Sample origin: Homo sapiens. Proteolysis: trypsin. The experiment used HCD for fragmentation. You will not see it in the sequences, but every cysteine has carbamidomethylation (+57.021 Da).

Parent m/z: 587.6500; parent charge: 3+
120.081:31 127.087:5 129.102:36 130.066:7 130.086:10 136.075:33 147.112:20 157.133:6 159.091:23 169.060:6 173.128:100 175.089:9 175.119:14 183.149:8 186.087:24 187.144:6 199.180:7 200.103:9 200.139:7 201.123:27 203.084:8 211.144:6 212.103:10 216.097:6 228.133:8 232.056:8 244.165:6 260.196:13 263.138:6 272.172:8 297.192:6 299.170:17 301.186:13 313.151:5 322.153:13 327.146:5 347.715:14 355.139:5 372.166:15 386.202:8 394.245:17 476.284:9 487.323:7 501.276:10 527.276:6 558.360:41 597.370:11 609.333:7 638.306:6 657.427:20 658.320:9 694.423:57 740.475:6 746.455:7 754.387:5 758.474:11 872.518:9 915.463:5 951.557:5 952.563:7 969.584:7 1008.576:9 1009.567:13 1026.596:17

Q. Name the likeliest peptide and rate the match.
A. SIGQWYGPNTVAQVLK (very high)

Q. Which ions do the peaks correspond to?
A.
ion	m/z
y(1)	147.11
y(2)	260.20
y(4)	487.32
y(4)²⁺	244.17
y(5)	558.36
y(6)	657.43
y(7)	758.47
y(8)	872.52
y(10)	1026.60
b(2)	201.12
b(4)	386.20
y(1)-H2O	129.10
y(1)-NH3	130.09
y(9)-H2O	951.56
y(9)-H2O²⁺	476.28
y(10)-H2O	1008.58
y(10)-NH3	1009.57
a(2)	173.13
int. GQ	186.09
int. AQ	200.10
int. QV-CO	200.14
int. PN	212.10
int. NT	216.10
int. QV	228.13
int. IGQ	299.17
int. PNT	313.15
int. GQW	372.17
Imm-Y	136.08
Imm-W	159.09
Likely interfering peptide: MALDNLLANLPPAKPGK [z=3] - b(2) 203.08, y(3) 301.19, y(6) 597.37, b(6) 658.32, y(7) 694.42